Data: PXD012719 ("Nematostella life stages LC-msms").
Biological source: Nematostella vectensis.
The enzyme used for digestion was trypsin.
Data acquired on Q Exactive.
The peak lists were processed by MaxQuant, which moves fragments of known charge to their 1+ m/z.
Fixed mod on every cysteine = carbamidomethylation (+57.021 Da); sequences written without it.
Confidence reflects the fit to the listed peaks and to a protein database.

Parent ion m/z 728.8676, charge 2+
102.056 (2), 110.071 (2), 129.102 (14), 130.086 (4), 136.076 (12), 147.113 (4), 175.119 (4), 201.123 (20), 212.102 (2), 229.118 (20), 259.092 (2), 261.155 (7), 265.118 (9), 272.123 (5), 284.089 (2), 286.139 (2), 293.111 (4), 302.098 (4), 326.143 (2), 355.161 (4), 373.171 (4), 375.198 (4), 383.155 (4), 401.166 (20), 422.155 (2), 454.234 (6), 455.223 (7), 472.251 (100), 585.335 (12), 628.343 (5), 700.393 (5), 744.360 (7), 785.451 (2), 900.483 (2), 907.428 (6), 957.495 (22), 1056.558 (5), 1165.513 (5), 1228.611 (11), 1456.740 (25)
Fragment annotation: 147.113 = y1 | 261.155 = y2 | 375.198 = y3 | 472.251 = y4 | 585.335 = y5 | 785.451 = y7 | 900.483 = y8 | 957.495 = y9 | 1056.558 = y10 | 1228.611 = y12 | 229.118 = b2 | 286.139 = b3 | 401.166 = b4 | 129.102 = y1-H2O | 130.086 = y1-NH3 | 455.223 = y4-NH3 | 383.155 = b4-H2O | 201.123 = a2 | 373.171 = a4 | 212.102 = internal-PN | 272.123 = internal-GDV | 284.089 = internal-EGD-H2O | 302.098 = internal-EGD | 326.143 = internal-PNN | 102.056 = E immonium
Best match: VEGDVGDSIIPNNK
Match probability: 99%
Calculated mass: 1455.7205 Da | Backbone bonds with an ion: 11 of 13 | Order not shown by the fragments: V1-E2, S8-I9